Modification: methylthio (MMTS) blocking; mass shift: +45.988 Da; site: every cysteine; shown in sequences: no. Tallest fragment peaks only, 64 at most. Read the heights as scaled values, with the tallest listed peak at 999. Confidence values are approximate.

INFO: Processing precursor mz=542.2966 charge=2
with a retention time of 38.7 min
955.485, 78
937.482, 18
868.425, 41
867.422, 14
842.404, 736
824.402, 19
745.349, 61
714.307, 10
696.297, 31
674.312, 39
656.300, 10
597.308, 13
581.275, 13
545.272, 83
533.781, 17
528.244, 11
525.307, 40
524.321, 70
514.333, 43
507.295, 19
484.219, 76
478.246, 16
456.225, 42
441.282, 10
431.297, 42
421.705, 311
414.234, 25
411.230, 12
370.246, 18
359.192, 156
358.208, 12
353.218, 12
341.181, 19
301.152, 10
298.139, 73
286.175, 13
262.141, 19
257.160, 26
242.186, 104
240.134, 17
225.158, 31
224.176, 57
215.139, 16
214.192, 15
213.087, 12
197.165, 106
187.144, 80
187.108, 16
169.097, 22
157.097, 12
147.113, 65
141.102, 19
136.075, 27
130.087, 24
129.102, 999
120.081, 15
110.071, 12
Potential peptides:
#1 KLPAEWPDK	99%
Bond coverage: 8 of 8
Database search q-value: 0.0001
Species: Rattus norvegicus
Neutral mass: 1082.579 Da
Ion assignments:
955.485, 78 [y8+]
937.482, 18 [b8+]
868.425, 41 [unknown]
867.422, 14 [unknown]
842.404, 736 [y7+]
824.402, 19 [y7-H2O+]
745.349, 61 [y6+]
714.307, 10 [unknown]
696.297, 31 [int. PAEWPD]
674.312, 39 [y5+]
656.300, 10 [y5-H2O+]
597.308, 13 [unknown]
581.275, 13 [int. PAEWP]
545.272, 83 [y4+]
533.781, 17 [precursor-NH3++]
528.244, 11 [y4-NH3+]
525.307, 40 [unknown]
524.321, 70 [unknown]
514.333, 43 [unknown]
507.295, 19 [unknown]
484.219, 76 [int. PAEW]
478.246, 16 [y8++]
456.225, 42 [unknown]
441.282, 10 [unknown]
431.297, 42 [unknown]
421.705, 311 [y7++]
414.234, 25 [unknown]
411.230, 12 [unknown]
370.246, 18 [unknown]
359.192, 156 [y3+]
358.208, 12 [unknown]
353.218, 12 [unknown]
341.181, 19 [y3-H2O+]
301.152, 10 [unknown]
298.139, 73 [int. PAE]
286.175, 13 [unknown]
262.141, 19 [y2+]
257.160, 26 [unknown]
242.186, 104 [b2+]
240.134, 17 [unknown]
225.158, 31 [b2-NH3+]
224.176, 57 [b2-H2O+]
215.139, 16 [unknown]
214.192, 15 [a2+]
213.087, 12 [int. PD]
197.165, 106 [unknown]
187.144, 80 [unknown]
187.108, 16 [unknown]
169.097, 22 [int. PA]
157.097, 12 [unknown]
147.113, 65 [y1+]
141.102, 19 [int. PA-CO]
136.075, 27 [unknown]
130.087, 24 [y1-NH3+]
129.102, 999 [y1-H2O+]
120.081, 15 [unknown]
110.071, 12 [unknown]

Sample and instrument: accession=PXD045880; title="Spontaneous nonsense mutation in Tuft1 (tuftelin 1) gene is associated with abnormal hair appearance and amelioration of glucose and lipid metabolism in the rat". This sample is of Rattus norvegicus origin. Experimental condition: strain: BXH6 recombinant inbred; material: liver; genotype: wild type. The proteins underwent trypsin digestion. How were the spectra acquired? On Orbitrap Exploris 480, using HCD.